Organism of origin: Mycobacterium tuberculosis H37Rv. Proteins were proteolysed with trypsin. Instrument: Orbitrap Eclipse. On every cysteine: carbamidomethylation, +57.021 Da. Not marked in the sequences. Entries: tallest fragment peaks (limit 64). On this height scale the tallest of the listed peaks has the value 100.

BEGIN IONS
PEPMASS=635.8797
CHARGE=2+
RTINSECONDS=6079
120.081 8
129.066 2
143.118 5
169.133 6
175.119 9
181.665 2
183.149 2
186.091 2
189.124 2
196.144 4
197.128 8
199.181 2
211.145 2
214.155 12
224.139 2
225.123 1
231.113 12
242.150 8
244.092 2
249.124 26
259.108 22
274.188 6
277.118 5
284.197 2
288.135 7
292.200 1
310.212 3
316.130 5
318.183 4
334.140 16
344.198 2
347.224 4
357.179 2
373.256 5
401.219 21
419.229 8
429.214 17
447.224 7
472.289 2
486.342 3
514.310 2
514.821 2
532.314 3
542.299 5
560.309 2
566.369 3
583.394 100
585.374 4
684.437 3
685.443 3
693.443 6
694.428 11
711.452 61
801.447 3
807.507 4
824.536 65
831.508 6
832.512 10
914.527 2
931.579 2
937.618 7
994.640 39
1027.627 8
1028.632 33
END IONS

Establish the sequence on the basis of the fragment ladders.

From precursor m/z 635.8797 and charge 2+, the neutral mass comes to 1269.745 Da.

For the y series, read from the C-terminus and start from water plus a proton (19.018):
y1 175.119: +156.101 = R
y2 274.188: +99.069 = V
y3 373.256: +99.068 = V
y4 486.342: +113.086 = L/I
y5 583.394: +97.052 = P
y6 711.452: +128.058 = Q
y7 824.536: +113.084 = L/I
y8 937.618: +113.082 = L/I
y9 994.640: +57.022 = G
The gap from the last y ion to the whole peptide (MH+) is 276.11, which corresponds to possibly E + F

The b series is read from the N-terminus and starts from a proton (1.007):
b2 277.118: +276.111 = possibly E + F
b3 334.140: +57.022 = G
b4 447.224: +113.084 = L/I
b5 560.309: +113.085 = L/I

Sequence with mass gaps: <276.111>GLLQPLVVR. Each L may be isoleucine.

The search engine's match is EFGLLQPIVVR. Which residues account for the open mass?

EF weighs 276.111, for the gap of 276.111.
The whole peptide comes to 1269.745 Da, against 1269.745 measured.

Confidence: very high, 99%
Interpreted peaks:
120.08,imm(F)
175.12,y1
183.15,int. PI-CO
211.15,int. PI
249.12,a2
259.11,b2-H2O
274.19,y2
277.12,b2
284.20,int. GLL
292.20,y5++
310.21,int. PIV
316.13,b3-H2O
318.18,int. FGL
334.14,b3
373.26,y3
419.23,a4
429.21,b4-H2O
447.22,b4
486.34,y4
532.31,a5
542.30,b5-H2O
560.31,b5
566.37,y5-NH3
583.39,y5
694.43,y6-NH3
711.45,y6
807.51,y7-NH3
824.54,y7
937.62,y8
994.64,y9
Probably co-isolated: QIPVFVLTPVR, 2+, precursor 634.89. Ions: b2 242.15, y4 472.29, y5 585.37, y6 684.44, y7 831.51, y9 1027.63